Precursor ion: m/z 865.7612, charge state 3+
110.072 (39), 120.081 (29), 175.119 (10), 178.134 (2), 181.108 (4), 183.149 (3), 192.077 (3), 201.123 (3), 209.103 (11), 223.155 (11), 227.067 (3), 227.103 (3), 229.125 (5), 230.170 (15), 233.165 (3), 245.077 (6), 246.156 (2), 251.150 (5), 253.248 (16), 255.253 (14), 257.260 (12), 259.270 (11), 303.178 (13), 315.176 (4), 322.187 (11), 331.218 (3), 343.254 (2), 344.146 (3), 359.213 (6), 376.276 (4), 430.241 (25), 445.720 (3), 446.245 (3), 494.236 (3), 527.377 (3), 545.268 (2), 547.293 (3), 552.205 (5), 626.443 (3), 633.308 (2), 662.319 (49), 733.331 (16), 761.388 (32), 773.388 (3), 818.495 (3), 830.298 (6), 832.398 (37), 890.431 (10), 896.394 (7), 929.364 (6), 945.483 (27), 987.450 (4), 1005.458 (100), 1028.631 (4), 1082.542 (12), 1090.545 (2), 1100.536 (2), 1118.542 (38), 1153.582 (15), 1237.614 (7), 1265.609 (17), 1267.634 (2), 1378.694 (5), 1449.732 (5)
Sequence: [TMT6plex]-ESTDVEDLFIAHIVGMDTM[Oxidation]AR
Reliability: 0.80
Close rivals: [TMT6plex]-ESTDVEDLFIAHIVGM[Oxidation]DTMAR (0.15)
Localization is not certain.
Protein: Xylose isomerase (KIW84_040385, A0A9D4XA28); Precursor neutral mass: 2594.262 Da
Peak labels under the best match: 110.072 imm H; 120.081 imm F; 175.119 y1+; 181.108 internal-AH-CO; 209.103 internal-AH; 223.155 internal-HI-CO; 227.067 internal-ED-H2O; 230.170 tag ion; 245.077 internal-ED; 246.156 y2+; 251.150 internal-HI; 322.187 internal-IAH; 331.218 a1+; 344.146 internal-DVE; 359.213 b1+; 430.241 y4-CH4SO+; 446.245 b2+; 494.236 y4+; 545.268 y5-CH4SO+; 547.293 b3+; 662.319 b4+; 733.331 y7-CH4SO+; 761.388 b5+; 832.398 y8-CH4SO+; 890.431 b6+; 896.394 y8+; 945.483 y9-CH4SO+; 987.450 b7-H2O+; 1005.458 b7+; 1082.542 y10-CH4SO+; 1090.545 a8+; 1100.536 b8-H2O+; 1118.542 b8+; 1153.582 y11-CH4SO+; 1237.614 a9+; 1265.609 b9+; 1378.694 b10+; 1449.732 b11+

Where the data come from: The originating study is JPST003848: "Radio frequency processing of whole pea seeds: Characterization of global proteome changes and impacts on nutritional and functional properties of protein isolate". Source species: Lathyrus oleraceus subsp. oleraceus. Recorded for this sample: material: seed protein isolate. Proteolysis: trypsin. Data acquired on Q Exactive.